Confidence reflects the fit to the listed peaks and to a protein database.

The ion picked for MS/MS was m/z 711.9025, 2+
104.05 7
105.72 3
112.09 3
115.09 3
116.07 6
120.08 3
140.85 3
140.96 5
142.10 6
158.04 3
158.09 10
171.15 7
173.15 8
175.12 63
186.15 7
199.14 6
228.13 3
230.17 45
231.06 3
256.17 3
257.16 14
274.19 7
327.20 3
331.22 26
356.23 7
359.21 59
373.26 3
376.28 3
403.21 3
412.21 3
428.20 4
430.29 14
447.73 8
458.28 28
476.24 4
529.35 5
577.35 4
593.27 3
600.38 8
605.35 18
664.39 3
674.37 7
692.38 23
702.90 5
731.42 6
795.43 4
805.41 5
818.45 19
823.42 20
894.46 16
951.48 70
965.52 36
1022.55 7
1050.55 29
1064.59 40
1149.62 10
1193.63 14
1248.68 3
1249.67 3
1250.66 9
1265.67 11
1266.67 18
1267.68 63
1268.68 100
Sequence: (tmt)-EVFSMAGVVVR 99%
Matched intensity: 69%
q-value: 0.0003
From protein: Heterogeneous nuclear ribonucleoprotein M (Hnrnpm, Q62826)
Protein positions: 182-192
Species: Rattus norvegicus
Measured neutral mass: 1421.790 Da
Residues the ladder does not order: none
Peaks accounted for:
Imm-M	104.05
Imm-R-NH3	112.09
Imm-F	120.08
y1-NH3	158.09
internal VV-CO	171.15
y1	175.12
internal VV	199.14
internal AGV	228.13
whole tag	230.17
internal GVV	256.17
y2-NH3	257.16
y2	274.19
internal AGVV	327.20
a1	331.22
y3-NH3	356.23
b1	359.21
y3	373.26
a2	430.29
b2	458.28
y5	529.35
a3	577.35
y6	600.38
b3	605.35
a4	664.39
b4-H2O	674.37
b4	692.38
precursor-H2O++	702.90
y7	731.42
a5	795.43
b5-H2O	805.41
y8	818.45
b5	823.42
b6	894.46
b7	951.48
y9	965.52
a8	1022.55
b8	1050.55
y10	1064.59
b9	1149.62
b10	1248.68

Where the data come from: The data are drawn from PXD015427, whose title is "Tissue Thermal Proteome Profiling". Source species: Rattus norvegicus. Proteins were cut into peptides with trypsin. Spectra from Q Exactive, fragmentation method HCD.